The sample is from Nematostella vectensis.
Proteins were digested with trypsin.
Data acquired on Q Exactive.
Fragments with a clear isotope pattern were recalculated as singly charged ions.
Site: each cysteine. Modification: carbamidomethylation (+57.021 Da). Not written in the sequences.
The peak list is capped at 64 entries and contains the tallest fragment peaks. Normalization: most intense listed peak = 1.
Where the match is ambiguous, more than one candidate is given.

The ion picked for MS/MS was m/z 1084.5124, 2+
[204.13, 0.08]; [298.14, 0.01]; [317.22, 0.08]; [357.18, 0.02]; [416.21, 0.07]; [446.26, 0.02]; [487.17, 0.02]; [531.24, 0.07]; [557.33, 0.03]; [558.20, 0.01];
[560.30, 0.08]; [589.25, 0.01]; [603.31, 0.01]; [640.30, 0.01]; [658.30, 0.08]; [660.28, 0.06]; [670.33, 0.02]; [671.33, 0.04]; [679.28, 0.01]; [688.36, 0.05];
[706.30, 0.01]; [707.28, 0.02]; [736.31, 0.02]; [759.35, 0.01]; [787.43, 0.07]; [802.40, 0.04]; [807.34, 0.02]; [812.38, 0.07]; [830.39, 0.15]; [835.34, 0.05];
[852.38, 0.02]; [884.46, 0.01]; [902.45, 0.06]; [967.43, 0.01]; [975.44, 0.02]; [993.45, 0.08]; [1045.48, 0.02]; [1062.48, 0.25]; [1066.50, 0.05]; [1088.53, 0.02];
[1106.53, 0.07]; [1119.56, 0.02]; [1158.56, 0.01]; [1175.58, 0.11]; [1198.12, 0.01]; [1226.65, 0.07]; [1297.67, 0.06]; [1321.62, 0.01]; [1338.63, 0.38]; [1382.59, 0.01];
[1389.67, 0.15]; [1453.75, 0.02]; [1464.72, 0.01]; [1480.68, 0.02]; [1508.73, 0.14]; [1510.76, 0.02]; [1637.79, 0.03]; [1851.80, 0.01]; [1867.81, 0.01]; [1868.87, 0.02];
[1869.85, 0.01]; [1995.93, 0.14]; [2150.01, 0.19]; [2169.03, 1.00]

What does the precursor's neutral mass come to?
A neutral mass of 2167.010 Da follows from (m/z − 1.00728) × 2.

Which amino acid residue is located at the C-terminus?
Lysine, K.

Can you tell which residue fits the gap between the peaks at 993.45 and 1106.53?
Taking the difference yields 113.08, in agreement with leucine or isoleucine (L/I), residue mass 113.08.

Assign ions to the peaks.
mz,ion
204.13,y2 +GK
317.22,y3 +L
446.26,y4 +E
560.30,y5 +N
688.36,y6 +Q
787.43,y7 +V
902.45,y8 +D
1062.48,y9 +C
1175.58,y10 +I
1338.63,y11 +Y
1508.73,y13 +GI
1637.79,y14 +E
1867.81,y16 +DD
1995.93,y17 +K
416.21,b4
531.24,b5 +D
660.28,b6 +E
830.39,b8 +GI
993.45,b9 +Y
1106.53,b10 +I
1851.80,b16
671.33,y6-NH3
812.38,b8-H2O
975.44,b9-H2O
1088.53,b10-H2O
802.40,a8
357.18,int. NEL

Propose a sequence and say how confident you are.
  ATKDDEGIYICDVQNELGK, 0.99

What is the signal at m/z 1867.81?
The annotation at m/z 1867.81 is y16, which stands for the last 16 residues (DDEGIYICDVQNELGK), charge 1+.